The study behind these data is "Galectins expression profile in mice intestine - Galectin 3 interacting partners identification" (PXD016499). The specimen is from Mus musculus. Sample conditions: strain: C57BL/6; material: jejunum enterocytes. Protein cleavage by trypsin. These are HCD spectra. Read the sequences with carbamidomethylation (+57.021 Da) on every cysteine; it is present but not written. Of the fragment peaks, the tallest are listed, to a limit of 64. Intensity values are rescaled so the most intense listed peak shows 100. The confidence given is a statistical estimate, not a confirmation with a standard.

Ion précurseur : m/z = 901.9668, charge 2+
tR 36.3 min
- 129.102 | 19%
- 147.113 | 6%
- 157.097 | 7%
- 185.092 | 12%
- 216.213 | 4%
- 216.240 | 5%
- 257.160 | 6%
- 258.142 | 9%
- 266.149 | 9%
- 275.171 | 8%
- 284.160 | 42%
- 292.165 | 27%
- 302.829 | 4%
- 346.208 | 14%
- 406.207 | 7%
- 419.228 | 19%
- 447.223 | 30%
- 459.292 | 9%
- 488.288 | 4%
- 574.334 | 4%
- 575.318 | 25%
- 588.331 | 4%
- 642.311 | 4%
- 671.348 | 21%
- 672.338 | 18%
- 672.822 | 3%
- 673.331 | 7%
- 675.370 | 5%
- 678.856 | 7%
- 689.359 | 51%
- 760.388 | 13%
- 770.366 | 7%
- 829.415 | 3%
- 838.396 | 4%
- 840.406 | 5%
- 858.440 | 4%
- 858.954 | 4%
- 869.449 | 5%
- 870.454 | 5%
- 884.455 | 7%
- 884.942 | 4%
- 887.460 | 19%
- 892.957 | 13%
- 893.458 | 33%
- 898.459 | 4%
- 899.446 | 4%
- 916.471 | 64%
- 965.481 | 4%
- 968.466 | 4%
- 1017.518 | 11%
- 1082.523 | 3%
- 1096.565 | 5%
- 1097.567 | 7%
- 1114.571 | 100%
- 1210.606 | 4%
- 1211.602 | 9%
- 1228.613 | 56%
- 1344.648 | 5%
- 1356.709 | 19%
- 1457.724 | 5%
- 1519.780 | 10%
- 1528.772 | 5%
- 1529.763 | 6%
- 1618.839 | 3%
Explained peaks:
| m/z | ion |
|---|---|
| 147.113 | y1 +K |
| 275.171 | y2 +Q |
| 346.208 | y3 +A |
| 459.292 | y4 +L |
| 588.331 | y5 +E |
| 675.370 | y6 +S |
| 916.471 | y9 +PGS |
| 1017.518 | y10 +T |
| 1114.571 | y11 +P |
| 1228.613 | y12 +N |
| 1356.709 | y13 +K |
| 678.856 | y13²⁺ |
| 1519.780 | y14 +Y |
| 760.388 | y14²⁺ |
| 1618.839 | y15 +V |
| 185.092 | b2 +SP |
| 284.160 | b3 +V |
| 447.223 | b4 +Y |
| 575.318 | b5 +K |
| 689.359 | b6 +N |
| 887.460 | b8 +PT |
| 1344.648 | b13 |
| 672.822 | b13²⁺ |
| 1457.724 | b14 +L |
| 1528.772 | b15 +A |
| 129.102 | y1-H2O |
| 257.160 | y2-H2O |
| 258.142 | y2-NH3 |
| 898.459 | y9-H2O |
| 899.446 | y9-NH3 |
| 1096.565 | y11-H2O |
| 1210.606 | y12-H2O |
| 266.149 | b3-H2O |
| 671.348 | b6-H2O |
| 672.338 | b6-NH3 |
| 869.449 | b8-H2O |
| 157.097 | a2 |
| 419.228 | a4 |
| 892.957 | precursor-H2O²⁺ |
| 893.458 | precursor-NH3²⁺ |
| 292.165 | int. YK |
| 406.207 | int. YKN |
| 488.288 | int. PVYK |
| 1097.567 | y11-H2O iso1 |
| 1529.763 | b15 iso1 |
What it could be:
- SPVYKNPTPGSSELAQK (99%)
Modifications: none
Chemical formula: C79H127N21O27
Monoisotopic mass: 1801.9210 Da
Precursor error: -1.1 ppm
Share of listed intensity explained: 89%
From protein: Arylacetamide deacetylase (Aadac, Q99PG0)
Residues: 293-309
Species: Mus musculus
Stretches of unproven order: S1-P2, P9-S11